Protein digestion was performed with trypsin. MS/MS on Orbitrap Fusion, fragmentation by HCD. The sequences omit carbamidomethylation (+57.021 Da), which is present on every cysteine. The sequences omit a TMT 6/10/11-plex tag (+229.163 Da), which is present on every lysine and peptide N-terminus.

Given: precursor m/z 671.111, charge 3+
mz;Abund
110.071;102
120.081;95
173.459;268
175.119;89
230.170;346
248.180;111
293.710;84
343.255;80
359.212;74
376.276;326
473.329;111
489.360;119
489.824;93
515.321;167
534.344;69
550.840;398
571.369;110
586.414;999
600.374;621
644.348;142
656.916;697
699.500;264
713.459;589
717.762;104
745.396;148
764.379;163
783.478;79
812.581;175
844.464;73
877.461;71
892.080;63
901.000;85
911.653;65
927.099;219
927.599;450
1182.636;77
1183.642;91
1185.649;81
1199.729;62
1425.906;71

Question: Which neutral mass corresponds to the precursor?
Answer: 2010.311 Da, from (m/z − 1.00728) × 3.

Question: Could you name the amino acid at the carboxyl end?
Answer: Residue: lysine (K).

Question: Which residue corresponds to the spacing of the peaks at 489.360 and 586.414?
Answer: Subtraction gives 97.054, which matches the residue mass of proline (P) (97.053).

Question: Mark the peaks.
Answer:
376.28: y1 +K
489.36: y2 +I
586.41: y3 +P
293.71: y3^2
699.50: y4 +L
812.58: y5 +I
911.65: y6 +V
359.21: b1 +E
515.32: b5^2
550.84: b6^2 +A
600.37: b7^2 +V
656.92: b8^2 +I
1425.91: b9 +L
713.46: b9^2
230.17: cleaved tag

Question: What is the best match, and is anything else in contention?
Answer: EALKEAVILPIK
Chance of being right: 99%

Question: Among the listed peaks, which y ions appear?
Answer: y1, y2, y3, y4, y5 and y6.

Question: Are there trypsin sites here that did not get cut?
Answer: The count is 1, after K4.